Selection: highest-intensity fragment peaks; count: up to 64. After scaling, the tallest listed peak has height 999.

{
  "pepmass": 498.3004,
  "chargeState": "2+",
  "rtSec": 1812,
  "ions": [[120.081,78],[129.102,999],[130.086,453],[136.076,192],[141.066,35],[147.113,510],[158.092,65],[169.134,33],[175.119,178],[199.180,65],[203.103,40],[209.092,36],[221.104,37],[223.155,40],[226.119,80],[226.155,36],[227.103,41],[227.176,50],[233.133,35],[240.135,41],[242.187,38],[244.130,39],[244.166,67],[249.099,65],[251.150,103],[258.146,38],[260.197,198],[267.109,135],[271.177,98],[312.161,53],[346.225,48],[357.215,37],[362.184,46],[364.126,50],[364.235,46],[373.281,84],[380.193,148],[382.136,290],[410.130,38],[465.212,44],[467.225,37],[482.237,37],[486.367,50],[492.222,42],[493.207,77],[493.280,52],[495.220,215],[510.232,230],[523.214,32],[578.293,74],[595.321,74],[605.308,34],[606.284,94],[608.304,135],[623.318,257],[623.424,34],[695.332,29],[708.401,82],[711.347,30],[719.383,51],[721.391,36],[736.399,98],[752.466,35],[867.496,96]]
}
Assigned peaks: y1 +K (147.11) | y2 +L (260.20) | y3 +L (373.28) | y4 +L (486.37) | y5 +H (623.42) | y6 +E (752.47) | y7 +D (867.50) | b2 +KD (244.13) | b4 +EH (510.23) | b5 +L (623.32) | b5(2+) (312.16) | b6 +L (736.40) | y1-H2O (129.10) | y1-NH3 (130.09) | y2-H2O (242.19) | b2-H2O (226.12) | b2-NH3 (227.10) | b4-H2O (492.22) | b4-NH3 (493.21) | b5-H2O (605.31) | b5-NH3 (606.28) | a4 (482.24) | a5 (595.32) | a6 (708.40) | int. EHL-H2O (362.18) | int. DEH-H2O (364.13) | int. HLL (364.24) | int. EHL (380.19) | int. DEH (382.14) | int. EHLL (493.28) | int. DEHL (495.22)
Putative IDs: {"KDEHLLLK": "99%"}
Elemental formula: C45H78N12O13
Theoretical neutral mass: 994.5811 Da
Bonds covered: 7 of 7
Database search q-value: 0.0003
Organism: Treponema denticola
Neutral mass: 994.586 Da
Order not fixed by the main ion series: none

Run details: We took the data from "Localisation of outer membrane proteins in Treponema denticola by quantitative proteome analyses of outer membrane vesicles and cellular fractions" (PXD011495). The sample under study is from Treponema denticola ATCC 35405. Sample details: strain: ATCC 35405. Protease used: trypsin. Which instrument and fragmentation? Q Exactive and HCD.